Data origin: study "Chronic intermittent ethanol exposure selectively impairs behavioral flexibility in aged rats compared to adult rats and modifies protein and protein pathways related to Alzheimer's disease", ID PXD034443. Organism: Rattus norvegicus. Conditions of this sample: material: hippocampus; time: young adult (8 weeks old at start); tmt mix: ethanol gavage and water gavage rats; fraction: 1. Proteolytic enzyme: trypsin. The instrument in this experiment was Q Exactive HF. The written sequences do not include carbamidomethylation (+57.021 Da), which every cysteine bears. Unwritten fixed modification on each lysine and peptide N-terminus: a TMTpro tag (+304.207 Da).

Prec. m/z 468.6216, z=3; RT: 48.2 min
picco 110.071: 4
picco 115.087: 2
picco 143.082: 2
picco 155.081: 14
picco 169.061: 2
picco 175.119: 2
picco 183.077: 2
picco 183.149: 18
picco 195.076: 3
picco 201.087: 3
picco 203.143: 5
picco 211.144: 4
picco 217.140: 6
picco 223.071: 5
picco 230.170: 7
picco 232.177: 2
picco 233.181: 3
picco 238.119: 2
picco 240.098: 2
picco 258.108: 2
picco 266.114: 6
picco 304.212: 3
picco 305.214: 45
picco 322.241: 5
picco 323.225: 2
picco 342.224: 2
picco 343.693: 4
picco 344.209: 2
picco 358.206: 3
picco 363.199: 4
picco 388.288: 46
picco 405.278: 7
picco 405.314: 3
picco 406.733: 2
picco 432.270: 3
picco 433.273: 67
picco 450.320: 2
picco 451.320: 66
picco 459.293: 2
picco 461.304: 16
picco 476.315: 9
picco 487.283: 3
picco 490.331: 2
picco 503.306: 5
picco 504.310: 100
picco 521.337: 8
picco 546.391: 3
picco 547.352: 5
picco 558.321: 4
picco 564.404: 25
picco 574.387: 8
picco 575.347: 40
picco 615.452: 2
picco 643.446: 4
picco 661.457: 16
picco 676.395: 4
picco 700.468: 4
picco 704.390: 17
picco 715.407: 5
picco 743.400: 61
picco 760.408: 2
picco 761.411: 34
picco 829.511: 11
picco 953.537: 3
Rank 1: unknown
Neutral mass: 1402.843 Da